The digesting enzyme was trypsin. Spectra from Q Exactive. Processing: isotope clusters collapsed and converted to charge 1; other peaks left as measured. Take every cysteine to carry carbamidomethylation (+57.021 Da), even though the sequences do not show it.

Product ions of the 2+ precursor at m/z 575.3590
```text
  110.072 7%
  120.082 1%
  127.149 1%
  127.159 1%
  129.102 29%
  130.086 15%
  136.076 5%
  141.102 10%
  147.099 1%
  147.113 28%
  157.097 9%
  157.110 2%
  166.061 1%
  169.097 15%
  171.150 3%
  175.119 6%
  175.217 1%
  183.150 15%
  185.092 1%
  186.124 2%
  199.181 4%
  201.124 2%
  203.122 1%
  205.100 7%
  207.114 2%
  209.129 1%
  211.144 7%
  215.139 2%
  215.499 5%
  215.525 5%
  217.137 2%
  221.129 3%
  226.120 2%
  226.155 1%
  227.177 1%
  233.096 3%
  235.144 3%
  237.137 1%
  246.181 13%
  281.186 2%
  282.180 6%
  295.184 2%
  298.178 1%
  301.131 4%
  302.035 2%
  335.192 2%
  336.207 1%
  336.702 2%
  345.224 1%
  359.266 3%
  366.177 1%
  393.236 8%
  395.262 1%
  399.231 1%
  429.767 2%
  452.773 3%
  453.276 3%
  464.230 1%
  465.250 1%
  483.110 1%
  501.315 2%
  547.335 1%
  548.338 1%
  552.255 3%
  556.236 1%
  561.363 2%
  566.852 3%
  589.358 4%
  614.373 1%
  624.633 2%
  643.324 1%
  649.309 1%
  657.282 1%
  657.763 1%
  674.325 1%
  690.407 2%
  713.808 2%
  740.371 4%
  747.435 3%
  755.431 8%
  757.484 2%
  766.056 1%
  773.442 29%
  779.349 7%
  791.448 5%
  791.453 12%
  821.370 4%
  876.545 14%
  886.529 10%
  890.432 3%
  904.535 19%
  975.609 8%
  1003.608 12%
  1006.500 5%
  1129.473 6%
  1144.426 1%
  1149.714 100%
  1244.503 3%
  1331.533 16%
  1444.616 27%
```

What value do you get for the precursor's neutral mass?
The neutral mass is 1148.703 Da, from (m/z − 1.00728) × 2.

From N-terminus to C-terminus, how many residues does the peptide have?
10 residues long.

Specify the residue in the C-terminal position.
Lysine [K].

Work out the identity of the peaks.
[(110.07, "immonium H"), (129.10, "y1-H2O"), (130.09, "y1-NH3"), (147.11, "y1"), (246.18, "y2"), (281.19, "y5++"), (295.18, "b5++"), (298.18, "int(PVT)"), (336.70, "b6-H2O++"), (359.27, "y3"), (393.24, "b3"), (452.77, "b8++"), (561.36, "y5"), (566.85, "p-NH3++"), (589.36, "b5"), (690.41, "b6"), (757.48, "y7"), (773.44, "b7-H2O"), (791.45, "b7"), (876.55, "a8"), (886.53, "b8-H2O"), (904.54, "b8"), (975.61, "y9-H2O"), (1003.61, "b9"), (1149.71, "p")]

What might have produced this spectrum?
RVHPVTTLVK
ID confidence: very strong, 99%